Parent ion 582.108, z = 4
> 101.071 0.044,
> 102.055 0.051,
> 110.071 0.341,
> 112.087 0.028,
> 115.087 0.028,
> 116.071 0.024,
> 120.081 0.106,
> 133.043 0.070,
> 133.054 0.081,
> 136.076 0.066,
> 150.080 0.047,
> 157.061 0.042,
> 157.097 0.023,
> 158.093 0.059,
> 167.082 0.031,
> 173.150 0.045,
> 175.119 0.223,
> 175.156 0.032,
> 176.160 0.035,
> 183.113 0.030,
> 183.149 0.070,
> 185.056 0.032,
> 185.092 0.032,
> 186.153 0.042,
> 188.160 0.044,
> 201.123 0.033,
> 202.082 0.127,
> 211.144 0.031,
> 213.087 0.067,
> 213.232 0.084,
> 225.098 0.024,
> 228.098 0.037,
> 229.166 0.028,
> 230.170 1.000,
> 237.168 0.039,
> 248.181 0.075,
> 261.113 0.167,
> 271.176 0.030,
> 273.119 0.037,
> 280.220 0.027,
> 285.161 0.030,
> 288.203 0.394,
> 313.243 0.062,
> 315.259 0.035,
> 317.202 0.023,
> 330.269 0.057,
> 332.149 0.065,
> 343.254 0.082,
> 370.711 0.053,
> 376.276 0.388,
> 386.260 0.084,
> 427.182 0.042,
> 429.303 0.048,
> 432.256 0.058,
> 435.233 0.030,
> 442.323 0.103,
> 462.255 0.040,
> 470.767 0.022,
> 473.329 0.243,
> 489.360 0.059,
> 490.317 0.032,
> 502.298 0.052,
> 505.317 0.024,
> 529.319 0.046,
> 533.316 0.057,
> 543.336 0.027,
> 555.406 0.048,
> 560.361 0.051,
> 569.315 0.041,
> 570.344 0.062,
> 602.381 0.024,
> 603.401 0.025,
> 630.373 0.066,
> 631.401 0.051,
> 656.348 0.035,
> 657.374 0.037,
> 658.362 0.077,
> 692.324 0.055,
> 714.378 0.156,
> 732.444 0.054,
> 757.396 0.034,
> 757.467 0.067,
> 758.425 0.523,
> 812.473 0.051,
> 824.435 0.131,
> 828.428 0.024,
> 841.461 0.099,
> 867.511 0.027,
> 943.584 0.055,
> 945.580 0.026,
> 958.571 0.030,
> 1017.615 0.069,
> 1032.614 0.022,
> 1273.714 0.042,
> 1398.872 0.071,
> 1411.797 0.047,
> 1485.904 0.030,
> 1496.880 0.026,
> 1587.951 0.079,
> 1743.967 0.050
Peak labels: b2-NH3+ at 185.056, b2+ at 202.082, cleaved tag at 230.170, y2++ at 237.168, b3+ at 273.119, y1+ at 376.276, y2+ at 473.329, y3-NH3+ at 543.336, y3+ at 560.361, a4+ at 602.381, b4+ at 630.373, y4+ at 631.401, y9+ at 1398.872, y10+ at 1485.904, b10+ at 1496.880
Best candidate: SNAK(tmt)PLSPK(tmt)DVVASPK(tmt) 99%
Modifications: a TMT 6/10/11-plex tag on K4, a TMT 6/10/11-plex tag on K9 and a TMT 6/10/11-plex tag on K16; Monoisotopic mass: 2324.4036 Da; Taxon: Homo sapiens; Residues whose order the peaks leave open: S1-N2, P5-L6, P8-D10

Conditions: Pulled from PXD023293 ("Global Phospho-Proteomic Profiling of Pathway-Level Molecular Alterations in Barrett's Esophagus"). Species of origin: Homo sapiens. enzyme=trypsin. Analysis was carried out on Q Exactive HF-X. Fragments with a clear isotope pattern were recalculated as singly charged ions.